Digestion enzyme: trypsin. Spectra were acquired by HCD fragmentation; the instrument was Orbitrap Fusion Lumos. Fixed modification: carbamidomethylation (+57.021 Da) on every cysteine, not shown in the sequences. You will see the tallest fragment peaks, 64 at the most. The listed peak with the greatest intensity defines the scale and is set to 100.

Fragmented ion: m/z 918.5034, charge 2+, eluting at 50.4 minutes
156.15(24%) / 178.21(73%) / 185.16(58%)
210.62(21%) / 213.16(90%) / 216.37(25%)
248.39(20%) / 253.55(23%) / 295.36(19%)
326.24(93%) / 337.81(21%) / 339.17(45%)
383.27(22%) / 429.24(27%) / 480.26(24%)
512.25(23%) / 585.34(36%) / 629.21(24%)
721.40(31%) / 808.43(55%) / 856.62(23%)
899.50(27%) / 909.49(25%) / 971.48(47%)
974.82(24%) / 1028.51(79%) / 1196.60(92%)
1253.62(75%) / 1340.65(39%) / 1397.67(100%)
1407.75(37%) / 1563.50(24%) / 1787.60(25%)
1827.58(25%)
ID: VIILGSGPAGYSAAVYAAR
Estimated probability: 99%
Close rivals: none found
Observed mass: 1834.992 Da; Order not shown by the fragments: V1-I2, P8-A9, A13-V15, Y16-R19
Peak assignments:
| m/z | ion |
|---|---|
| 1397.67 | y15 |
| 326.24 | b3 |
| 1196.60 | y12 |
| 213.16 | b2 |
| 1028.51 | y10 |
| 1253.62 | y13 |
| 185.16 | a2 |
| 808.43 | y8 |
| 971.48 | y9 |
| 1340.65 | y14 |
| 721.40 | y7 |
| 909.49 | parent-H2O++ |
| 480.26 | y4 |